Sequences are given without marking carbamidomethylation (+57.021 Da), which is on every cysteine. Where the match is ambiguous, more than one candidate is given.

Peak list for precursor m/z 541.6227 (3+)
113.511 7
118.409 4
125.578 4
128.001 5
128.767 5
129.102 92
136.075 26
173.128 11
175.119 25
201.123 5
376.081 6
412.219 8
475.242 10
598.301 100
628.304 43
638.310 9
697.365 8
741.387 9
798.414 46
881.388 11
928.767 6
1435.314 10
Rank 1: EGKPGEKVTVPYYR (prob. 0.90)
PTMs: none | Theoretical neutral mass: 1621.8464 Da | Cleavages seen: 5 of 13 | Protein match: AAA family ATPase, CDC48 subfamily protein (cdc48-6, A0A060HU21) | Organism: Nitrososphaera viennensis | Neutral mass: 1621.846 Da | Residues whose order the peaks leave open: E1-P4, G5-V8, P11-Y13
Peak identities:
imm Y: 136.075
internal VT-CO: 173.128
y1: 175.119
internal VT: 201.123
b4: 412.219
y4: 598.301
y5: 697.365
y6: 798.414

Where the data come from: Taxon: Nitrososphaera viennensis EN76. Experimental condition: strain: EN76; material: cells; treatment: copper limitation (TETA chelator); time: 13 days; extract: TRIzol protein extract. Digestion was done with trypsin. MS/MS acquired on Q Exactive Plus. The peak lists were processed by MaxQuant, which moves fragments of known charge to their 1+ m/z.